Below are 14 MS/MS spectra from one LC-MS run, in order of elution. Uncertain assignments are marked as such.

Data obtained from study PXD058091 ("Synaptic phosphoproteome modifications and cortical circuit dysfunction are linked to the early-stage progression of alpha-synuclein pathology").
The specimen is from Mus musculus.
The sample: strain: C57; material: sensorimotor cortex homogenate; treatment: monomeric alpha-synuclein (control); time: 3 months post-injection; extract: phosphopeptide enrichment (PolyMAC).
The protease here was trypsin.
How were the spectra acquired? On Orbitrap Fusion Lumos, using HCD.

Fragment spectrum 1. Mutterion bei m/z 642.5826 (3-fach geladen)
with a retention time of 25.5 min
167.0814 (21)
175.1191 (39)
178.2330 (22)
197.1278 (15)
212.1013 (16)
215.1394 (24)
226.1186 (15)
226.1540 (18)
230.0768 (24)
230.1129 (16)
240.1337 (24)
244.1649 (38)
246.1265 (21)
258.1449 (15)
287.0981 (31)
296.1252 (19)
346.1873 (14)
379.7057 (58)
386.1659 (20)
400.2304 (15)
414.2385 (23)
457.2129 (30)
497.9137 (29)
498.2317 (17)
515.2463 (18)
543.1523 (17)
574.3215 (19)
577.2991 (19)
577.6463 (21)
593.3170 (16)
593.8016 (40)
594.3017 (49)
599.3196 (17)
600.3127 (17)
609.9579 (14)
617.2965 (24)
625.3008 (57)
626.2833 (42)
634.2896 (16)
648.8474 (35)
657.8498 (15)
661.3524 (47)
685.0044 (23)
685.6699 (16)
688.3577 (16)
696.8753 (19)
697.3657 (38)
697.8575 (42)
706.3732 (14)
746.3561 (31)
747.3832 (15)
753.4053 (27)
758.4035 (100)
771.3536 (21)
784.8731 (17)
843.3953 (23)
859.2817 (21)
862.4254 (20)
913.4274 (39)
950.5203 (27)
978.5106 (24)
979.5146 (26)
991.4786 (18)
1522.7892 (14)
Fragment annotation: 244.1649 (y2) | 574.3215 (y5) | 661.3524 (y6) | 758.4035 (y7) | 379.7057 (y7++) | 230.1129 (b2) | 226.1540 (y2-H2O) | 212.1013 (b2-H2O) | 386.1659 (b4-H3PO4)
Match: TQS[+79.9663]SS[+79.9663]C[+57.0215]EDLPSTTQPK (prob. 40%); or TQSS[+79.9663]S[+79.9663]C[+57.0215]EDLPSTTQPK (prob. 25%); or T[+79.9663]QSSS[+79.9663]C[+57.0215]EDLPSTTQPK (prob. 15%); or TQS[+79.9663]S[+79.9663]SC[+57.0215]EDLPSTTQPK (prob. 5%); or other (prob. 15%)

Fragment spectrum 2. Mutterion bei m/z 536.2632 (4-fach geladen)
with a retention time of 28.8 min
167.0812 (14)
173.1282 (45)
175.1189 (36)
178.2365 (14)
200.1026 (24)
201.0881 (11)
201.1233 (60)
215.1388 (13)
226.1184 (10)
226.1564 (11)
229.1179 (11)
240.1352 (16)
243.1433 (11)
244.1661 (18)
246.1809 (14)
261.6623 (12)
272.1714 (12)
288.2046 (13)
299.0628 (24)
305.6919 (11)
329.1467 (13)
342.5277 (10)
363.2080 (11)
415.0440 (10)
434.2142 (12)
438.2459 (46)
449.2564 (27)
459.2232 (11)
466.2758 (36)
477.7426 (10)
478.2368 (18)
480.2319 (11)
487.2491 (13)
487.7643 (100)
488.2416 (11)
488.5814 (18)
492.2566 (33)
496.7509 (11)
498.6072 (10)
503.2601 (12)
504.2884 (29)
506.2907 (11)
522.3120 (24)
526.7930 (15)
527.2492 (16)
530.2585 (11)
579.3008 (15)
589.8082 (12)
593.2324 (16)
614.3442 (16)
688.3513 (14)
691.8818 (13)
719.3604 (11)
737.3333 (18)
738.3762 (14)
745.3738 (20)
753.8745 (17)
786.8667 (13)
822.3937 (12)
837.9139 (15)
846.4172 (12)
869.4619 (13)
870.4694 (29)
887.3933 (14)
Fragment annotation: 175.1189 (y1) | 272.1714 (y2) | 466.2758 (y4) | 737.3333 (y13++) | 786.8667 (y14++) | 822.3937 (y15++) | 200.1026 (b3) | 887.3933 (b18++) | 449.2564 (y4-NH3) | 688.3513 (y13-H3PO4++) | 837.9139 (y16-H3PO4++)
Match: AAGAVEAVC[+57.0215]TGHTGKVS[+79.9663]PPPR (prob. 75%); or AAGAVEAVC[+57.0215]T[+79.9663]GHTGKVSPPPR (prob. 5%); or AAGAVEAVC[+57.0215]TGHT[+79.9663]GKVSPPPR (prob. 5%)

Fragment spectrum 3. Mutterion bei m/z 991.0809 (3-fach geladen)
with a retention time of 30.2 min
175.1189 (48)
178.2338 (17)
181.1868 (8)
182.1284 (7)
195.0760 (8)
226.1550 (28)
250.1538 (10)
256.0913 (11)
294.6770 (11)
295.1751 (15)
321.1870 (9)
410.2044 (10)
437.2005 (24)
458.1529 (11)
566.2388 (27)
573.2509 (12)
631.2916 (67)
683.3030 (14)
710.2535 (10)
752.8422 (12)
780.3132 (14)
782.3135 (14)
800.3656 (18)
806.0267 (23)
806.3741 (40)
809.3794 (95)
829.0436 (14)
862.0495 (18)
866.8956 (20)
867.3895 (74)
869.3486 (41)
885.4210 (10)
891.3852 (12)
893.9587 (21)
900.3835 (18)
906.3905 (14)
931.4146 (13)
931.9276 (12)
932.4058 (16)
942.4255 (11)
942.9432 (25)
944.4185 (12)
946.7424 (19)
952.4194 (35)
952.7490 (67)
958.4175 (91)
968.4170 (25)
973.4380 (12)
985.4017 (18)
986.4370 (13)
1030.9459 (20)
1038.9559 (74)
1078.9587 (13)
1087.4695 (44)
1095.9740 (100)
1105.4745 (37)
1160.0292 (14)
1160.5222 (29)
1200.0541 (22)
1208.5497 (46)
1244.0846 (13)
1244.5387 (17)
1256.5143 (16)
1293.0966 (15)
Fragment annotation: 175.1189 (y1) | 437.2005 (y3) | 566.2388 (y4) | 782.3135 (y6) | 869.3486 (y7) | 968.4170 (y8) | 1105.4745 (y9) | 631.2916 (y10++) | 752.8422 (y12++) | 809.3794 (y13++) | 866.8956 (y14++) | 931.4146 (y15++) | 1038.9559 (y17++) | 1095.9740 (y18++) | 1160.0292 (y19++) | 1208.5497 (y20++) | 1087.4695 (y9-H2O) | 1244.5387 (y10-NH3) | 800.3656 (y13-H2O++) | 986.4370 (y16-H2O++) | 1200.0541 (y20-NH3++) | 256.0913 (b3-H2O) | 458.1529 (b5-H3PO4) | 683.3030 (b7-H3PO4) | 1256.5143 (b12-H3PO4) | 958.4175 (precursor-H3PO4+++) | 985.4017 (precursor-NH3+++) | 226.1550 (internal PK) | 1160.5222 (y19++ iso1)
Match: GTDDS[+79.9663]PKNSQEDLQDRHVSSEEMMR (prob. 60%); or GT[+79.9663]DDSPKNSQEDLQDRHVSSEEMMR (prob. 35%)

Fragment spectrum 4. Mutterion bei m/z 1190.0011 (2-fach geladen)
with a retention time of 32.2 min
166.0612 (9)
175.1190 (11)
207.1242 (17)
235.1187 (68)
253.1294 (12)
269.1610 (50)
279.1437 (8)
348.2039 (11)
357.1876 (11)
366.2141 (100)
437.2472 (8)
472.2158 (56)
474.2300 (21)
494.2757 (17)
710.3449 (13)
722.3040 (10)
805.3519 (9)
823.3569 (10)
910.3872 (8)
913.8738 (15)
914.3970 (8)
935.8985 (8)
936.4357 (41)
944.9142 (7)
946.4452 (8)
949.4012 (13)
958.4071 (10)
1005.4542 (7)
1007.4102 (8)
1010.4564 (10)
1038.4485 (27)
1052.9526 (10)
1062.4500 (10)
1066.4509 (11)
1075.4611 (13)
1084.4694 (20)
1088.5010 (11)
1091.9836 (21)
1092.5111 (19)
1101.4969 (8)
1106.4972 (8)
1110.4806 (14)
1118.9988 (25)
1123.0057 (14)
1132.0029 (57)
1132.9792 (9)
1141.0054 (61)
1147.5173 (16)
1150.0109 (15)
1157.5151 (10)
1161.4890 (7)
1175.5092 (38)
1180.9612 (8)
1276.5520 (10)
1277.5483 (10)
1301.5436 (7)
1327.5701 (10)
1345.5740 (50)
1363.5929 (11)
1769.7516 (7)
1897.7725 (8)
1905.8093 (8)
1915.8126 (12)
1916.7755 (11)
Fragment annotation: 269.1610 (y2) | 366.2141 (y3) | 437.2472 (y4) | 494.2757 (y5) | 710.3449 (y7) | 936.4357 (y9) | 357.1876 (b3) | 472.2158 (b4) | 722.3040 (b6) | 823.3569 (b7) | 910.3872 (b8) | 1038.4485 (b9) | 1175.5092 (b10) | 1276.5520 (b11) | 1007.4102 (b18++) | 348.2039 (y3-H2O) | 1005.4542 (y10-H3PO4) | 1106.4972 (y11-H3PO4) | 805.3519 (b7-H2O) | 1157.5151 (b10-H2O) | 1345.5740 (b12-H3PO4) | 1915.8126 (b18-H3PO4) | 958.4071 (b18-H3PO4++) | 1075.4611 (b20-H3PO4++) | 1010.4564 (a9) | 1147.5173 (a10) | 1141.0054 (precursor-H3PO4++) | 207.1242 (internal PH-CO) | 235.1187 (internal PH) | 1277.5483 (b11 iso1)
Match: RAEDSYTSQHTS[+79.9663]PESEGAPHL (prob. 99%)

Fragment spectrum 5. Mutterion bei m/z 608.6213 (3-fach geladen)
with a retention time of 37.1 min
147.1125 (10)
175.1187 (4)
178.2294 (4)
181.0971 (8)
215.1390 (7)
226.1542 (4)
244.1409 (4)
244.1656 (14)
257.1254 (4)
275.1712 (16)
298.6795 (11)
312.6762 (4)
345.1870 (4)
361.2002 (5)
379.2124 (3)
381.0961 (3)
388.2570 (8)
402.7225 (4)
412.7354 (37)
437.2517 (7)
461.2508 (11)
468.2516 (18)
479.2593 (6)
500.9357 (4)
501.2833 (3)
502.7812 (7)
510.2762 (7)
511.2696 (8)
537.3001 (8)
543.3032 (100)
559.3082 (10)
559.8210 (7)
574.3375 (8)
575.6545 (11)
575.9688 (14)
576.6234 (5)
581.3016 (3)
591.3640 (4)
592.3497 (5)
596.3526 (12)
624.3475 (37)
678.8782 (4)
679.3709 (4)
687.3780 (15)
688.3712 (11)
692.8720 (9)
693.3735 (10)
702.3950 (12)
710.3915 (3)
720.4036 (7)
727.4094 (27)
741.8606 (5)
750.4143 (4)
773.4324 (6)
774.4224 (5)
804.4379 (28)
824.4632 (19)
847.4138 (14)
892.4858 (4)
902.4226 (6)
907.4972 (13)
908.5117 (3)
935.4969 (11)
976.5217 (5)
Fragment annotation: 147.1125 (y1) | 244.1656 (y2) | 727.4094 (y6) | 824.4632 (y7) | 412.7354 (y7++) | 244.1409 (b2) | 345.1870 (b3) | 226.1542 (y2-H2O) | 907.4972 (y8-H3PO4) | 502.7812 (y9-H3PO4++) | 624.3475 (b6-H3PO4) | 312.6762 (b6-H3PO4++) | 361.2002 (b7-H3PO4++) | 741.8606 (b13-H3PO4++) | 581.3016 (internal PPTRE)
Match: SRTPS[+79.9663]LPT[+79.9663]PPTREPK (prob. 90%); or SRT[+79.9663]PSLPT[+79.9663]PPTREPK (prob. 5%)
Likely interfering peptide: EIVHIQAGQC[+57.0215]GNQIGAK (3+, m/z 608.31): 275.1712 (y3) | 388.2570 (y4) | 479.2593 (b4) | 592.3497 (b5) | 687.3780 (y7) | 720.4036 (b6) | 847.4138 (y8) | 976.5217 (b9)

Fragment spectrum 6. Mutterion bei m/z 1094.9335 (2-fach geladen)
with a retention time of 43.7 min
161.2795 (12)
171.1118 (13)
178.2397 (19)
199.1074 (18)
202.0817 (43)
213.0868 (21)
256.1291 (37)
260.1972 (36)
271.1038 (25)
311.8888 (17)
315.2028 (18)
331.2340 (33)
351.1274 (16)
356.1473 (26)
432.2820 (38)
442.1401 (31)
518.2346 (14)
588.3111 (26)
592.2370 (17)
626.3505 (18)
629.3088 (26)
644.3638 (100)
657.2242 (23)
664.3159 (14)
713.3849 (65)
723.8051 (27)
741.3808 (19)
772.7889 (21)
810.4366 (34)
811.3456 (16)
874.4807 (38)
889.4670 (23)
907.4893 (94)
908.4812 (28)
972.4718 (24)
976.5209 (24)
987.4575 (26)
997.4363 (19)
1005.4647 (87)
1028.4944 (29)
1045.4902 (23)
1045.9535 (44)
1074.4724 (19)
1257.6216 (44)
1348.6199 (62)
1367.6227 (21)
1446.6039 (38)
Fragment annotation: 260.1972 (y2) | 331.2340 (y3) | 432.2820 (y4) | 644.3638 (y6) | 1005.4647 (y9) | 772.7889 (y13++) | 202.0817 (b2) | 626.3505 (y6-H2O) | 713.3849 (y7-H3PO4) | 810.4366 (y8-H3PO4) | 907.4893 (y9-H3PO4) | 987.4575 (y9-H2O) | 1446.6039 (y13-H3PO4) | 723.8051 (y13-H3PO4++) | 271.1038 (b3-H2O) | 171.1118 (internal PT-CO) | 199.1074 (internal PT) | 213.0868 (internal PD) | 256.1291 (internal TGP)
Match: NSSTGPTPDC[+57.0215]S[+79.9663]PPS[+79.9663]PDTALK (prob. 99%)

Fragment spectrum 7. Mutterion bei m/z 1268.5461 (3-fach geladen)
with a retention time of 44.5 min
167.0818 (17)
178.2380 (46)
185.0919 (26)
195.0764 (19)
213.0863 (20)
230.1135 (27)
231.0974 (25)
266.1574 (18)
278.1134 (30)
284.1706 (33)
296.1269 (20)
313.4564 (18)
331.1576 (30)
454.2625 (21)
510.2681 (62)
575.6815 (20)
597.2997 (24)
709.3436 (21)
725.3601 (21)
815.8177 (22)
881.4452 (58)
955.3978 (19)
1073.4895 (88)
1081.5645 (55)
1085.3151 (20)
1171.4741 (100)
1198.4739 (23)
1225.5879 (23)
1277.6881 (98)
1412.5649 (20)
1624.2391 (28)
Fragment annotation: 284.1706 (y2) | 510.2681 (y4) | 597.2997 (y5) | 725.3601 (y6) | 881.4452 (y8) | 1081.5645 (y10) | 1277.6881 (y12) | 231.0974 (b2) | 1225.5879 (y24-H3PO4++) | 213.0863 (b2-H2O)
Match: ETTQPETC[+57.0215]DGHGC[+57.0215]ETVS[+79.9663]PSNSATPVSLGVQSPEHK (prob. 30%); or ETTQPETC[+57.0215]DGHGC[+57.0215]ETVSPSNSAT[+79.9663]PVSLGVQSPEHK (prob. 30%); or ETTQPETC[+57.0215]DGHGC[+57.0215]ETVSPSNS[+79.9663]ATPVSLGVQSPEHK (prob. 10%); or ETTQPETC[+57.0215]DGHGC[+57.0215]ETVSPS[+79.9663]NSATPVSLGVQSPEHK (prob. 10%); or other (prob. 20%)

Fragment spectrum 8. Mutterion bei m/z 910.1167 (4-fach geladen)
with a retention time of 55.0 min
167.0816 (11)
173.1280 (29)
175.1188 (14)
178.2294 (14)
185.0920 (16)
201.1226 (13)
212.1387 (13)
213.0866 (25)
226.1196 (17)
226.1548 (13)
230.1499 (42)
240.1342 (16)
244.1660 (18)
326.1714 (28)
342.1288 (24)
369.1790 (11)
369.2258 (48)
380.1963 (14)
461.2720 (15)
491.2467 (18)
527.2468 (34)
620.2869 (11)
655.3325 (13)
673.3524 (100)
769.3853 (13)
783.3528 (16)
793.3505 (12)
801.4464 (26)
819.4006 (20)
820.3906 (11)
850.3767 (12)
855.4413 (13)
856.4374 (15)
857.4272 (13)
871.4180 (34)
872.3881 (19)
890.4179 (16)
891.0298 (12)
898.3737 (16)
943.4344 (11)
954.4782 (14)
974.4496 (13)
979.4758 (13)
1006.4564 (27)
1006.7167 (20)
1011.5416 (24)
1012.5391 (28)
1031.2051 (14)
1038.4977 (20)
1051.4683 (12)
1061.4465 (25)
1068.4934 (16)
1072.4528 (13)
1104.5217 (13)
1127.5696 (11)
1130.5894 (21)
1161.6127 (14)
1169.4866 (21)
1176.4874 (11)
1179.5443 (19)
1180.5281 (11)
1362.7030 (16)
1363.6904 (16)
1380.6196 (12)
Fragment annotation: 491.2467 (y4) | 620.2869 (y5) | 783.3528 (y6) | 898.3737 (y7) | 1061.4465 (y8) | 1176.4874 (y9)
Match: T[+79.9663]PGDFNYAYQKPENAAGSPDEEDYDYESQEK (prob. 25%); or TPGDFNYAYQKPENAAGS[+79.9663]PDEEDYDYESQEK (prob. 15%); or TPGDFNY[+79.9663]AYQKPENAAGSPDEEDYDYESQEK (prob. 10%); or TPGDFNYAY[+79.9663]QKPENAAGSPDEEDYDYESQEK (prob. 10%); or other (prob. 40%)

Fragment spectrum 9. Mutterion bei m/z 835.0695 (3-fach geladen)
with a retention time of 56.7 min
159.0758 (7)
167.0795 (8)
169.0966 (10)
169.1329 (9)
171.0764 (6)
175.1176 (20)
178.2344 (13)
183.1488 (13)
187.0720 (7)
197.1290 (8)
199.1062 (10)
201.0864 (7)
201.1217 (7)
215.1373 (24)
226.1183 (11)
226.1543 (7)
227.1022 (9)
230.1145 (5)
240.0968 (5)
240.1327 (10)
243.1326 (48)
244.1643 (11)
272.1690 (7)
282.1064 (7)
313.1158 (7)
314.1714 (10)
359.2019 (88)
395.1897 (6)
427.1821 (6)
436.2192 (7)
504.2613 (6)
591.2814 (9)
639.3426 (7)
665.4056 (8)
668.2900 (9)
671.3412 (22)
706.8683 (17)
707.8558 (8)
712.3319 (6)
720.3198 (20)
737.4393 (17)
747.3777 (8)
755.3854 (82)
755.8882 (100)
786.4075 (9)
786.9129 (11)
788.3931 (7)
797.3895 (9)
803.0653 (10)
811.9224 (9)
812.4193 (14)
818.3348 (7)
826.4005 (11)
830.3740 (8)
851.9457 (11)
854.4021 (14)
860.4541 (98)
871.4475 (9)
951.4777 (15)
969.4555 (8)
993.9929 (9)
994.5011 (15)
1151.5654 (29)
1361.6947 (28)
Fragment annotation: 175.1176 (y1) | 359.2019 (y3) | 436.2192 (y8++) | 671.3412 (y14++) | 706.8683 (y15++) | 755.3854 (y16++) | 811.9224 (y17++) | 860.4541 (y18++) | 243.1326 (b2) | 314.1714 (b3) | 854.4021 (y8-NH3) | 851.9457 (y18-NH3++) | 215.1373 (a2) | 169.0966 (internal PA) | 201.0864 (internal EA) | 226.1183 (internal PAG) | 755.8882 (y16++ iso1) | 812.4193 (y17++ iso1)
Match: LEAS[+79.9663]TSDPLPAGGGSVLPGSRDPSR (prob. 45%); or LEASTS[+79.9663]DPLPAGGGSVLPGSRDPSR (prob. 25%); or LEAST[+79.9663]SDPLPAGGGSVLPGSRDPSR (prob. 20%)

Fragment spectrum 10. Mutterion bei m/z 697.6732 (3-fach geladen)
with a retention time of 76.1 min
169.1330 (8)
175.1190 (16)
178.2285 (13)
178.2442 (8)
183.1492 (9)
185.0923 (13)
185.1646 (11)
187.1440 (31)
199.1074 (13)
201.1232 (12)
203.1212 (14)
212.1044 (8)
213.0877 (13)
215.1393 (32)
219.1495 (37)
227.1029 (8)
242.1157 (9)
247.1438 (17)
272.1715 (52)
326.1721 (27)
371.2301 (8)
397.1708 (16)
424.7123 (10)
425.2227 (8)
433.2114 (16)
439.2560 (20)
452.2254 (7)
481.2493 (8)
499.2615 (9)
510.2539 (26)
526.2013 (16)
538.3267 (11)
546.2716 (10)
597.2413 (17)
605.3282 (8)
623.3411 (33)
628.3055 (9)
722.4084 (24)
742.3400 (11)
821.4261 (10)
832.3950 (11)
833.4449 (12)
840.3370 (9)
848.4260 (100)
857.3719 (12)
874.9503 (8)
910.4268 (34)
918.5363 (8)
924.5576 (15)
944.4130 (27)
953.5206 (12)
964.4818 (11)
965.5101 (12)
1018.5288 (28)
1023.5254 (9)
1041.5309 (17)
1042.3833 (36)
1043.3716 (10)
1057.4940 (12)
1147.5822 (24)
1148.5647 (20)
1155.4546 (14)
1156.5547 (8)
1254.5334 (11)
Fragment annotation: 175.1190 (y1) | 272.1715 (y2) | 526.2013 (y4) | 597.2413 (y5) | 1042.3833 (y9) | 1254.5334 (y11) | 215.1393 (b2) | 499.2615 (y5-H3PO4) | 628.3055 (y6-H3PO4) | 742.3400 (y7-H3PO4) | 857.3719 (y8-H3PO4) | 944.4130 (y9-H3PO4) | 1057.4940 (y10-H3PO4) | 1156.5547 (y11-H3PO4) | 918.5363 (b9-H2O) | 187.1440 (a2) | 326.1721 (internal PDI) | 397.1708 (internal PSPD) | 439.2560 (internal PDII) | 510.2539 (internal PSPDI) | 538.3267 (internal PDIIV) | 623.3411 (internal PSPDII)
Match: LTPSPDIIVLSDNEASS[+79.9663]PR (prob. 90%); or LTPSPDIIVLSDNEAS[+79.9663]SPR (prob. 5%)

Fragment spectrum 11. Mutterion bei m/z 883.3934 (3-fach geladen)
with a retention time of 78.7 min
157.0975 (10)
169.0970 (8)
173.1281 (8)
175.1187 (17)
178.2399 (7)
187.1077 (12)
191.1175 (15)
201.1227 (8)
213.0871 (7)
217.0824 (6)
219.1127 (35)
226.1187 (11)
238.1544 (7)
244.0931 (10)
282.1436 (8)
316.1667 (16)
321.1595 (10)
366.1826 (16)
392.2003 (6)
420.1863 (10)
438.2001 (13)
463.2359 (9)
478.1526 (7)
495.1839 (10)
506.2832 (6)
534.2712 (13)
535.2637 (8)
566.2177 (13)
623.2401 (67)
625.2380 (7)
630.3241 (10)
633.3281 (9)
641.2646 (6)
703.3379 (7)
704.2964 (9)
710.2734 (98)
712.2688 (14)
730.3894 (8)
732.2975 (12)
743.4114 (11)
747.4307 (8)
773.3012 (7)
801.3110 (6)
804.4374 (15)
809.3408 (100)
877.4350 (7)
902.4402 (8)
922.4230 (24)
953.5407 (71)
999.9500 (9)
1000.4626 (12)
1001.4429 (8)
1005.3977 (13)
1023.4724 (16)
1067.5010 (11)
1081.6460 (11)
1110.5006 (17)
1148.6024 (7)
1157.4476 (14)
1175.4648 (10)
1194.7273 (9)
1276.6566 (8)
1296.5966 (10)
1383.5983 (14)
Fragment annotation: 175.1187 (y1) | 495.1839 (y3) | 566.2177 (y4) | 623.2401 (y5) | 710.2734 (y6) | 809.3408 (y7) | 922.4230 (y8) | 1023.4724 (y9) | 1110.5006 (y10) | 1383.5983 (y13) | 219.1127 (b2) | 366.1826 (b3) | 463.2359 (b4) | 534.2712 (b5) | 902.4402 (b9) | 478.1526 (y3-NH3) | 191.1175 (a2) | 169.0970 (internal PA) | 187.1077 (internal VS) | 217.0824 (internal ES) | 282.1436 (internal PPS) | 316.1667 (internal FPA) | 392.2003 (internal FFP)
Match: AFFPAPPSSS[+79.9663]PVSGESTIVSGAC[+57.0215]C[+57.0215]R (prob. 90%)

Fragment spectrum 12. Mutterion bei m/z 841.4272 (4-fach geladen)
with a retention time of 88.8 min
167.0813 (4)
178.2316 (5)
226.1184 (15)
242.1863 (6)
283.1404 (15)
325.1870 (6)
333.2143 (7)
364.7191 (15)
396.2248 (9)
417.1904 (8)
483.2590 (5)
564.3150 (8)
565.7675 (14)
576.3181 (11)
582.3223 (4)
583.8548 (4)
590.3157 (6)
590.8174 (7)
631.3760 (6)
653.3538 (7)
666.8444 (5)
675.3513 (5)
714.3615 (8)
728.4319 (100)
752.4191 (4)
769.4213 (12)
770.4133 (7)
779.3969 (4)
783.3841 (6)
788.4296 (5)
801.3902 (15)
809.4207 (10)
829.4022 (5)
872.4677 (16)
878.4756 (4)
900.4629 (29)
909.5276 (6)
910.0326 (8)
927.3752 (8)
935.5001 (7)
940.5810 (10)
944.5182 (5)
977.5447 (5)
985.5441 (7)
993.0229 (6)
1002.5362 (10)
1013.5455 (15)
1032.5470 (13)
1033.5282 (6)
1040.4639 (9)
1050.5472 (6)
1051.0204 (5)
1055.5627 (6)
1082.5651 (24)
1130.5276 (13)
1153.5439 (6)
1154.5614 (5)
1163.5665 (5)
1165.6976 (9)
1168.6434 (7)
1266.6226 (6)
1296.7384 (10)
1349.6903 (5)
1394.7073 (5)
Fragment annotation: 333.2143 (y3) | 631.3760 (y6) | 728.4319 (y7) | 364.7191 (y7++) | 940.5810 (y9) | 1165.6976 (y11) | 909.5276 (y18++) | 993.0229 (y19++) | 417.1904 (b3) | 714.3615 (b6) | 801.3902 (b7) | 900.4629 (b8) | 1013.5455 (b9) | 783.3841 (b7-H2O) | 1082.5651 (b10-H3PO4) | 590.3157 (b11-H3PO4++) | 872.4677 (a8) | 985.5441 (a9) | 226.1184 (internal PQ) | 242.1863 (internal LK) | 283.1404 (internal PGQ) | 325.1870 (internal PQV) | 396.2248 (internal APQV) | 483.2590 (internal PGQLS) | 582.3223 (internal PGALKD) | 590.8174 (b11-H3PO4++ iso1) | 910.0326 (y18++ iso1)
Match: MERPSISVIS[+79.9663]PTS[+79.9663]PGALKDAPQVLPGQLSVK (prob. 85%); or other (prob. 15%)

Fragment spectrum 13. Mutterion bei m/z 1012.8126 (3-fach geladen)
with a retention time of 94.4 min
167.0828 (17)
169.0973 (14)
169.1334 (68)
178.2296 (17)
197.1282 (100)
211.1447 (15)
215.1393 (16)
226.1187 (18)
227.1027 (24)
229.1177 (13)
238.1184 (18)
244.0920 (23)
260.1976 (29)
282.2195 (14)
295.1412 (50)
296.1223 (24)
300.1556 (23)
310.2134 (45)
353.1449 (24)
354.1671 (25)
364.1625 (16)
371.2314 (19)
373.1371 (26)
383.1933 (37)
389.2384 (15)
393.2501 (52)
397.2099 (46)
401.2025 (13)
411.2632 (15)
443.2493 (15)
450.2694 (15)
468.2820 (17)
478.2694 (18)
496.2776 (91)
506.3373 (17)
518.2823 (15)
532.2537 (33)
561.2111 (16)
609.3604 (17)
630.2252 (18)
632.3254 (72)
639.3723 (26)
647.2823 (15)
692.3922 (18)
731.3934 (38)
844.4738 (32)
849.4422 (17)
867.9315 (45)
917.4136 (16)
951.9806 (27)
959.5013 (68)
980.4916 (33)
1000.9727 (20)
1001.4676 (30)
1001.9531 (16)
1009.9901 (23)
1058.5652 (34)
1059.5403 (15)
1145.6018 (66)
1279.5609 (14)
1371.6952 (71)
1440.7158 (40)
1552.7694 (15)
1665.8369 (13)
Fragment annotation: 260.1976 (y2) | 389.2384 (y3) | 518.2823 (y4) | 632.3254 (y5) | 731.3934 (y6) | 844.4738 (y7) | 959.5013 (y8) | 1058.5652 (y9) | 1145.6018 (y10) | 1371.6952 (y12) | 300.1556 (b3) | 397.2099 (b4) | 496.2776 (b5) | 609.3604 (b6) | 371.2314 (y3-H2O) | 1440.7158 (y13-H3PO4) | 1665.8369 (y15-H3PO4) | 1000.9727 (y18-H3PO4++) | 478.2694 (b5-H2O) | 692.3922 (b7-H2O) | 468.2820 (a5) | 169.0973 (internal PA) | 169.1334 (internal PV-CO) | 197.1282 (internal PV) | 211.1447 (internal LP) | 215.1393 (internal IT) | 226.1187 (internal PQ) | 227.1027 (internal PE) | 229.1177 (internal DL) | 244.0920 (internal NE) | 310.2134 (internal LPV) | 373.1371 (internal NEE) | 411.2632 (internal PVIT) | 443.2493 (internal ITID) | 639.3723 (internal PVITID) | 1001.4676 (y18-H3PO4++ iso1)
Match: ADLPVITIDPAS[+79.9663]PQS[+79.9663]PESVDLVNEELK (prob. 95%)

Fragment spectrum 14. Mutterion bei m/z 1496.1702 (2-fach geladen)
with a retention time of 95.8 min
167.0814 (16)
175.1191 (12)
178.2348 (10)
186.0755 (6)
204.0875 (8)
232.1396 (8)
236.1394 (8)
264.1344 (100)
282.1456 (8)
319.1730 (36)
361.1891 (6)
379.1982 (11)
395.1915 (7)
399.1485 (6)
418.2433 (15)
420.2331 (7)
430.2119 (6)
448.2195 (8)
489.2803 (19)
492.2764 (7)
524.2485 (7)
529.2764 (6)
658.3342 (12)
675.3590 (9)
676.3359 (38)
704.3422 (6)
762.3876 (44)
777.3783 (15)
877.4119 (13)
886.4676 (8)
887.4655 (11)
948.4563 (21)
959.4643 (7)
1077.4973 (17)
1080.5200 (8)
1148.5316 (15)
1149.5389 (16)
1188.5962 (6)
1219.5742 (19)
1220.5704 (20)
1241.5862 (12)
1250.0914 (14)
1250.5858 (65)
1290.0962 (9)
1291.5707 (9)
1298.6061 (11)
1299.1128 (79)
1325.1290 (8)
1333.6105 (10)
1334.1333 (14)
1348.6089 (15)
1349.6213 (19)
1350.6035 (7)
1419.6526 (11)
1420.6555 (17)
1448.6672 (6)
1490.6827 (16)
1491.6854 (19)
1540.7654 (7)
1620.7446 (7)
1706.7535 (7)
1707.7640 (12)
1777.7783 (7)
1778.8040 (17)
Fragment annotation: 175.1191 (y1) | 232.1396 (y2) | 319.1730 (y3) | 418.2433 (y4) | 489.2803 (y5) | 675.3590 (y6) | 762.3876 (y7) | 877.4119 (y8) | 948.4563 (y9) | 1077.4973 (y10) | 1148.5316 (y11) | 1219.5742 (y12) | 1348.6089 (y13) | 1419.6526 (y14) | 1490.6827 (y15) | 1706.7535 (y17) | 1777.7783 (y18) | 1250.0914 (y25++) | 1298.6061 (y26++) | 658.3342 (y6-NH3) | 1241.5862 (y25-NH3++) | 1290.0962 (y26-NH3++) | 395.1915 (b4-H3PO4) | 676.3359 (b7-H3PO4) | 886.4676 (b9-H3PO4) | 264.1344 (internal PPS-H2O) | 282.1456 (internal PPS) | 379.1982 (internal PPPS) | 1149.5389 (y11 iso1) | 1220.5704 (y12 iso1) | 1349.6213 (y13 iso1) | 1420.6555 (y14 iso1) | 1491.6854 (y15 iso1) | 1707.7640 (y17 iso1)
Match: LDS[+79.9663]PPPSPITEASEAAEAAEADSWAVSGR (prob. 80%); or LDSPPPS[+79.9663]PITEASEAAEAAEADSWAVSGR (prob. 15%)